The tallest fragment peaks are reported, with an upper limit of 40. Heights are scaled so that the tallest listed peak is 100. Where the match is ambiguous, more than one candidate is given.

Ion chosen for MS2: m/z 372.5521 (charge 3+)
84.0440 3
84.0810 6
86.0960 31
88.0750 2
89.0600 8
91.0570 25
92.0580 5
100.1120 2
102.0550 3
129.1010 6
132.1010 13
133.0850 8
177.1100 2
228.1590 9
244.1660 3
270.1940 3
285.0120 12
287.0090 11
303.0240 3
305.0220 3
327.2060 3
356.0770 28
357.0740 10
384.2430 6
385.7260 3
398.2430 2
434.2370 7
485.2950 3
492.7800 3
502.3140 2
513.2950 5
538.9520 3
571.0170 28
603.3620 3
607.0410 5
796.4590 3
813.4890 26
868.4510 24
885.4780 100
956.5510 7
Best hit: RINETRDVL, 0.99
Mods: none | Calculated mass: 1114.6095 Da | Matched intensity: 49% | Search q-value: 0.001 | Source protein: Coagulation factor XIII A chain (F13A1, P00488) | Protein positions: 612-620 | Organism: Homo sapiens | Residues whose order the peaks leave open: R1-I2
Annotated peaks:
* 885.4780 = b7
* 86.0960 = immonium L/I
* 868.4510 = b7-NH3
* 132.1010 = y1
* 434.2370 = b7-H2O 2+
* 384.2430 = b3
* 513.2950 = b4
* 270.1940 = b2
* 603.3620 = y5
* 385.7260 = b6 2+
* 102.0550 = immonium E
* 84.0440 = immonium E-H2O
* 485.2950 = y4-NH3
* 492.7800 = b8 2+
* 502.3140 = y4

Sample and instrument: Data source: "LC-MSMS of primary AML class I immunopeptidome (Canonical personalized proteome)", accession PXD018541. Taxonomy: Homo sapiens. Conditions of this sample: material: leukemic blasts; clinical group: acute myeloid leukemia; extract: MHC class I peptides. Note that the peptides were measured with no protease digestion. Instrument = Q Exactive HF.